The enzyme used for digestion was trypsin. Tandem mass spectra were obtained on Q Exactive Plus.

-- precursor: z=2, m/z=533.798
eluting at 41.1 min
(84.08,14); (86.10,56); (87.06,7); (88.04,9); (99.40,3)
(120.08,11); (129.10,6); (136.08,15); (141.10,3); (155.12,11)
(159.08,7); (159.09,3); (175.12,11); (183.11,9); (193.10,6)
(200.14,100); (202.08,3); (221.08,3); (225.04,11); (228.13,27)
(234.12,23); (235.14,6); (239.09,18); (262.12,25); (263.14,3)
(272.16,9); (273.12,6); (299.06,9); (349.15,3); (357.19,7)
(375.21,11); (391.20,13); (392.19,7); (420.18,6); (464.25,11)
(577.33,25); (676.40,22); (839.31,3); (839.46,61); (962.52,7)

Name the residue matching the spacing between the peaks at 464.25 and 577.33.
The two peaks differ by 113.08; this matches leucine or isoleucine (L/I), residue mass 113.08.

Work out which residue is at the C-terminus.
R, that is, arginine.

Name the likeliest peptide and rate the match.
NIYVISTTR
Estimated probability: 99%

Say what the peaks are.
86.10 = immonium L/I, 87.06 = a1, 136.08 = immonium Y, 175.12 = y1, 200.14 = a2, 228.13 = b2, 235.14 = internal-YV-CO, 263.14 = internal-YV, 391.20 = b3, 464.25 = y4, 577.33 = y5, 676.40 = y6, 839.46 = y7

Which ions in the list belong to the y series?
y1, y4, y5, y6 and y7.

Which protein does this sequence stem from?
Helicase SKI2W (skiv2l.L, A0A8J1LGY7), residues 475 to 483; it is shared, with other genes numbering 1.

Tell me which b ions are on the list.
b2 and b3.